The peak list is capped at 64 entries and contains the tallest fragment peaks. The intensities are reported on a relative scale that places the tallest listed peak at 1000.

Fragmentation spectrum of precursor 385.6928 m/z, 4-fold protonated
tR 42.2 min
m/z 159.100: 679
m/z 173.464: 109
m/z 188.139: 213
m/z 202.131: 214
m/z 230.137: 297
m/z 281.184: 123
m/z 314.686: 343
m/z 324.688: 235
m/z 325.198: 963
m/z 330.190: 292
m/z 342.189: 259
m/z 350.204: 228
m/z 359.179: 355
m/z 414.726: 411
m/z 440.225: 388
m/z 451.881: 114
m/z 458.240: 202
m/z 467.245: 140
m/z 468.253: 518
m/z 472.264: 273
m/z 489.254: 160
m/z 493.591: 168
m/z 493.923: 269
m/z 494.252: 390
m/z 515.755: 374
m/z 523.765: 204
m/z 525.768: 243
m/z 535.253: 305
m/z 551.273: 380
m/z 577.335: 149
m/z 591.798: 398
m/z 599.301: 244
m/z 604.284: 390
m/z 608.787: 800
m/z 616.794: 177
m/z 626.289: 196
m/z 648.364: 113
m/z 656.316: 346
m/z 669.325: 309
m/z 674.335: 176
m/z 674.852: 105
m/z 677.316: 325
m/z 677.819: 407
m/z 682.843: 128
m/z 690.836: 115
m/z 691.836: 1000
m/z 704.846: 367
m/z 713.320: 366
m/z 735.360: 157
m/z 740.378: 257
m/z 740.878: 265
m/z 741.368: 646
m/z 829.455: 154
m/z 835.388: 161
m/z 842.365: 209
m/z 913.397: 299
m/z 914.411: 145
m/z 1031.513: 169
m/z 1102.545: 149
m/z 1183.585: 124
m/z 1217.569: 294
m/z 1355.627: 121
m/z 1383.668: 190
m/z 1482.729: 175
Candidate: GIHDADSEARIEAR
Confidence in the match: 0.99
Mods: none; Chemical formula: C62H102N22O24; Observed mass: 1538.742 Da
Peak identities: 159.100 z1; 188.139 c2; 230.137 z2; 314.686 z5++; 325.198 c3; 350.204 z6++; 359.179 z3; 414.726 z7++; 440.225 c4; 451.881 z12+++; 458.240 z8++; 472.264 z4; 515.755 z9++; 535.253 c10++; 551.273 z10++; 591.798 c11++; 608.787 z11++; 626.289 c6; 656.316 c12++; 677.316 z12++; 677.819 z12++ 13C; 691.836 c13++; 713.320 c7; 829.455 z7+H; 842.365 c8; 913.397 c9; 1031.513 z9+H; 1102.545 z10+H; 1217.569 z11+H; 1482.729 y13

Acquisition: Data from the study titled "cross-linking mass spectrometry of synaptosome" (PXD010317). The sample material stems from Mus musculus. Experimental condition: run type: fraction series; strain: C57BL/6; material: hippocampus; extract: synaptosome fraction; treatment: DSSO cross-linking; fraction: SCX fraction 19. The protease used was trypsin. These are ETD spectra acquired on LTQ Orbitrap Elite.